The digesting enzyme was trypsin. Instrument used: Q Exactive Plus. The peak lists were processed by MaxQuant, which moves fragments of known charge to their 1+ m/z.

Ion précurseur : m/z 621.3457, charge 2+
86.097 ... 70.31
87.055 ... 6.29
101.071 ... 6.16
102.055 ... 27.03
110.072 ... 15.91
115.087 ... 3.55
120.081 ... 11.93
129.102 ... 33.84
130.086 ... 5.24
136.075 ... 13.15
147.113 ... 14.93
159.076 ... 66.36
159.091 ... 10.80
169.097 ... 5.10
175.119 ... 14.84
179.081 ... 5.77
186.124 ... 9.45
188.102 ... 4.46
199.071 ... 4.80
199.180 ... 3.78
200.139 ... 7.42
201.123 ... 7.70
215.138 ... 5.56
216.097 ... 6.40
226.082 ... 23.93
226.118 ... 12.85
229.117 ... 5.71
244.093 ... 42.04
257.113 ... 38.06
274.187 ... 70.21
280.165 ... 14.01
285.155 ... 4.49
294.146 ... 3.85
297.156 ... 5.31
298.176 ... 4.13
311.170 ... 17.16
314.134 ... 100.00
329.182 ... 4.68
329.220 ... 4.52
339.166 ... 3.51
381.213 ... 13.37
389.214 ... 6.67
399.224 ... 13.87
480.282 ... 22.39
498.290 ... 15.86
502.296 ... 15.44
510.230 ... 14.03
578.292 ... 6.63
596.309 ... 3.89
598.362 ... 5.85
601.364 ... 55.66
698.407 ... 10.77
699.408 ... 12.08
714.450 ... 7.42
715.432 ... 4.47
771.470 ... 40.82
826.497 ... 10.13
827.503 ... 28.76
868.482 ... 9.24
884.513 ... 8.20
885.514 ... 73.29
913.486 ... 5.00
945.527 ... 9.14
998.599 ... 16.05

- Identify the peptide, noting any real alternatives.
  * ENINGIVLDVR 99%

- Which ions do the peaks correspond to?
    175.119 y1
  274.187 y2
  389.214 y3
  502.296 y4
  601.364 y5
  714.450 y6
  771.470 y7
  885.514 y8
  998.599 y9
  244.093 b2
  868.482 y8-NH3
  226.082 b2-H2O
  339.166 b3-H2O
  510.230 b5-H2O
  102.055 a1
  216.097 a2
  329.182 a3
  201.123 internal LD-CO
  229.117 internal LD
  285.155 internal ING
  86.097 imm. L/I
  87.055 imm. N

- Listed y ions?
  y1, y2, y3, y4, y5, y6, y7, y8 and y9.